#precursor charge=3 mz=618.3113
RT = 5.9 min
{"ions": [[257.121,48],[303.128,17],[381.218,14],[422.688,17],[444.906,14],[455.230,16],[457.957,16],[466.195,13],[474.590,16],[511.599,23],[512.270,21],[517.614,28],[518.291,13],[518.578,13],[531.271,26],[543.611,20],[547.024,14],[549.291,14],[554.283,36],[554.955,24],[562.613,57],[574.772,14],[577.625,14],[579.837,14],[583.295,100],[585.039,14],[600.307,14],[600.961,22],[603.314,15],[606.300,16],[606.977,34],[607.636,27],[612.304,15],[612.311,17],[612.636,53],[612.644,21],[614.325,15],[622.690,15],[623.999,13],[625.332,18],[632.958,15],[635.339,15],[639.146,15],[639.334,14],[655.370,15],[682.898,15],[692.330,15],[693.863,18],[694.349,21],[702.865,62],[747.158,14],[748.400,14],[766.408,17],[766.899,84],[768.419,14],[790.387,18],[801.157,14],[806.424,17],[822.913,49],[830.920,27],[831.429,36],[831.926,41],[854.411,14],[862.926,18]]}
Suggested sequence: GAQLKSYGQQKSQQQSS [90%]
Modified residues: none; Formula: C76H125N25O29; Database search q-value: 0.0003; Residues whose order the peaks leave open: G1-A2, L4-Y7, G8-Q10, K11-Q13
Annotation: b3 at 257.121, y3-H2O at 303.128, b10^2+ at 531.271, p-H2O^3+ at 612.304, p-NH3^3+ at 612.636, p-H2O^3+ iso1 at 612.644, b13-H2O^2+ at 693.863, b13-NH3^2+ at 694.349, b13^2+ at 702.865, b7 at 748.400, b14^2+ at 766.899, y14-NH3^2+ at 790.387, b15^2+ at 830.920, b15^2+ iso1 at 831.429, b15^2+ iso2 at 831.926, y15-NH3^2+ at 854.411, y15^2+ at 862.926

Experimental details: Sample: Mus musculus. Conditions of this sample: material: muscle; extract: endogenous peptide extract. Which protease was used? None; the peptides were measured undigested. Acquired on timsTOF HT.